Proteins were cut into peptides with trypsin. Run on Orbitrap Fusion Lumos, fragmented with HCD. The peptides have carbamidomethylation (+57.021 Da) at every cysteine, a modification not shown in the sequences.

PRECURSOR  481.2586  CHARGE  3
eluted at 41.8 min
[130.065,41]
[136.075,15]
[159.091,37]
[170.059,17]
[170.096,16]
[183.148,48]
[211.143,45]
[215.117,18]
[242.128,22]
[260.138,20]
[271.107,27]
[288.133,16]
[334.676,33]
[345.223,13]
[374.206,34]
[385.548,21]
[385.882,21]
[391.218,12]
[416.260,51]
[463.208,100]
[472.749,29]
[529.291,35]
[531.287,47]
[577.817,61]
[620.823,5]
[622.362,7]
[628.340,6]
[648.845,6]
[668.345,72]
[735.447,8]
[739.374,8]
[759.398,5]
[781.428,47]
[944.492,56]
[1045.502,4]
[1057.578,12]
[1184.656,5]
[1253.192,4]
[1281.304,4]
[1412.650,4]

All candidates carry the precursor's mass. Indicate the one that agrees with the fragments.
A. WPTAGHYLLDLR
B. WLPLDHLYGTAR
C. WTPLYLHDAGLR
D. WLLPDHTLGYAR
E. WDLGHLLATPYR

Best fit: C
The b and y ion matches total 3 for A, 1 for B, 14 for C, 1 for D and 1 for E.

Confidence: almost certain, 99%
Assignments: y6 668.345, y10(2+) 577.817, y8 944.492, y4 416.260, int. PL-28 183.148, y5 531.287, y7 781.428, int. PL 211.143, immonium W 159.091, y9(2+) 529.291, int. PLY 374.206, y6(2+) 334.676, y8(2+) 472.749, y10(3+)+i 385.882, y10(3+) 385.548, a2 260.138, b2 288.133, immonium Y 136.075, y3 345.223, y9 1057.578, y7(2+) 391.218, int. PLYLHD 739.374, y11(2+) 628.340